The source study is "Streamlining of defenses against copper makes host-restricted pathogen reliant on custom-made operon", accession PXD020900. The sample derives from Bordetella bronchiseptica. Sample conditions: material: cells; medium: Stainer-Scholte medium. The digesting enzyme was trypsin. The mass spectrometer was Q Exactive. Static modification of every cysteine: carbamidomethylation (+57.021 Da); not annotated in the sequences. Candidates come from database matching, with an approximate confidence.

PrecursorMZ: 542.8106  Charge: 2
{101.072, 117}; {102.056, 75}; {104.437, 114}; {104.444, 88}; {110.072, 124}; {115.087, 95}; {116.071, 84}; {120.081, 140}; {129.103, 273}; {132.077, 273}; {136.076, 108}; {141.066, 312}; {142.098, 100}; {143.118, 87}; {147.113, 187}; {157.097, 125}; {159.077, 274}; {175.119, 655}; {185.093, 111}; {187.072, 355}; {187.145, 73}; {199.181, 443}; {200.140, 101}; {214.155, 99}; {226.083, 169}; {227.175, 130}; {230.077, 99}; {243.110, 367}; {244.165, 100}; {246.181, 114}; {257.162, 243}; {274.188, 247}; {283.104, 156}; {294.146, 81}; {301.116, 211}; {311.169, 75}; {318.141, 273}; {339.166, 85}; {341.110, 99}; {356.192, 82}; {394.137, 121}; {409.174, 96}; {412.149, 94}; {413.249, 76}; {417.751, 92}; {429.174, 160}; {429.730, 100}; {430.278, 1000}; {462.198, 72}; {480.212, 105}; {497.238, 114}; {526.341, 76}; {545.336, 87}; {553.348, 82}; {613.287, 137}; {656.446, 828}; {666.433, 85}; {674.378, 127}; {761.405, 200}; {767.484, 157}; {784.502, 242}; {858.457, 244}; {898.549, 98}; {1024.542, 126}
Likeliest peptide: ADNQILGVVR
Posterior probability: 99%
Next best: -
Formula: C46H81N15O15
Error: +2.8 ppm
Intensity explained: 57%
Bond coverage: 6 of 9
Species: Bordetella bronchiseptica
Neutral mass: 1083.607 Da
Order taken from the database: A1-D2, G7-V8
Peak assignments: 430.28 y4 | 656.45 y6 | 175.12 y1 | 199.18 int IL-CO | 243.11 int NQ | 187.07 b2 | 159.08 a2 | 129.10 int GV-CO | 274.19 y2 | 257.16 y2-NH3 | 784.50 y7 | 301.12 b3 | 429.17 b4 | 767.48 y7-NH3 | 283.10 b3-H2O | 227.18 int IL | 157.10 int GV | 101.07 Q immonium | 230.08 int DN | 898.55 y8 | 412.15 b4-NH3 | 356.19 int NQI | 413.25 y4-NH3 | 526.34 y5-NH3